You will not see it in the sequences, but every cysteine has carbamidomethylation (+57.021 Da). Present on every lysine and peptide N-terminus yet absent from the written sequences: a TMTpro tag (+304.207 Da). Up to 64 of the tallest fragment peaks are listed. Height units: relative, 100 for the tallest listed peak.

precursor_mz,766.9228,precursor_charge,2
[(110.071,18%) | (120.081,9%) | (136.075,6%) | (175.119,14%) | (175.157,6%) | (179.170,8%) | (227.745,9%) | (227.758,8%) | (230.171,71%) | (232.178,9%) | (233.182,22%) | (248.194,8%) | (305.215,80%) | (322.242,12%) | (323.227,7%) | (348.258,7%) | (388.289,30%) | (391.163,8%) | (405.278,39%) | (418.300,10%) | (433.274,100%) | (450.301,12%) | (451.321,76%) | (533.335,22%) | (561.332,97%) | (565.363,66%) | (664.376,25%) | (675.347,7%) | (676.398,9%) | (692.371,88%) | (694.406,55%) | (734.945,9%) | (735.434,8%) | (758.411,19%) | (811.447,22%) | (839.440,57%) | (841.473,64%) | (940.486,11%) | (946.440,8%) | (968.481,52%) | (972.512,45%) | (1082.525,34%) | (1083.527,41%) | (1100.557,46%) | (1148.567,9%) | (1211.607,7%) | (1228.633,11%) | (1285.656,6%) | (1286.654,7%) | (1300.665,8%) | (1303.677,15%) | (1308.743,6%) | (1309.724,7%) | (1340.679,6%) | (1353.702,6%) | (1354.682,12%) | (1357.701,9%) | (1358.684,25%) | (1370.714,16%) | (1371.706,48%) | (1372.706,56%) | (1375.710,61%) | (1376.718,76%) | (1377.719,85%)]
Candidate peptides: {"QQMFENK": "99%"}
Mods: only the fixed ones | Intensity explained: 56% | Bond coverage: 6 of 6 | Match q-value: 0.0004 | Protein match: STE20-like serine/threonine-protein kinase (SLK, Q9H2G2) | Location: 478-484 | Residues the ladder does not order: none
Fragment matches:
  433.274 b1
  561.332 b2
  692.371 b3
  305.215 tag ion
  451.321 y1
  565.363 y2
  841.473 y4
  839.440 b4
  694.406 y3
  968.481 b5
  972.512 y5
  1083.527 b6 isotope
  405.278 a1
  1082.525 b6
  664.376 a3
  533.335 a2
  811.447 a4
  758.411 parent-NH3^2+
  940.486 a5
  676.398 y3-H2O
  120.081 imm F
  391.163 int(FEN)
  675.347 b3-NH3

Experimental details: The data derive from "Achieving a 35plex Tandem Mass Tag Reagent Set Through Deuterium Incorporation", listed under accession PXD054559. Sample: Homo sapiens. The sample: material: cells. The protease here was trypsin. Acquired with HCD fragmentation.